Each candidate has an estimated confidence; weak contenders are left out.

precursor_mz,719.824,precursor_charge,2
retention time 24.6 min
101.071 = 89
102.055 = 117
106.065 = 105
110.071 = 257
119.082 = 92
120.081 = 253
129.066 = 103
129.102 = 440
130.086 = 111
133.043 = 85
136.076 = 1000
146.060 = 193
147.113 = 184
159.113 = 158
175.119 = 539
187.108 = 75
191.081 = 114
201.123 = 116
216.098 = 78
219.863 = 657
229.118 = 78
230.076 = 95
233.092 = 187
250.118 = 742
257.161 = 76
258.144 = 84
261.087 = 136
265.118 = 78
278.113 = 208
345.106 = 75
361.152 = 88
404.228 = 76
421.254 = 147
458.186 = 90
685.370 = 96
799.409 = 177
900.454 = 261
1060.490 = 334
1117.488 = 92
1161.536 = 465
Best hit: NYTC(+57.02)TNTYFVR, probability 0.99
Calculated mass: 1437.6347 Da
Explained intensity: 58%
Source protein: HECT-type E3 ubiquitin transferase (PF3D7_0826100, Q8IB94)
Protein's organism: Plasmodium falciparum
Order not fixed by the main ion series: N1-Y2, T7-Y8, F9-V10
Annotation:
120.081  imm F
133.043  imm C(cam)
136.076  imm Y
175.119  y1
216.098  internal-TN
250.118  a2
257.161  y2-NH3
261.087  b2-NH3
265.118  internal-YT
278.113  b2
361.152  b3-H2O
404.228  y3-NH3
421.254  y3
685.370  y5
799.409  y6
900.454  y7
1060.490  y8
1161.536  y9

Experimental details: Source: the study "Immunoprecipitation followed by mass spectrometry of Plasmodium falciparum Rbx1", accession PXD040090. The origin of the sample is Plasmodium falciparum 3D7. The sample: genotype: episomal PfRbx1-myc expression; treatment: Myc-Trap immunoprecipitation; extract: anti-Myc immunoprecipitate eluate. The sample was digested using trypsin. The measurements used Q Exactive HF as the mass spectrometer and HCD for fragmentation.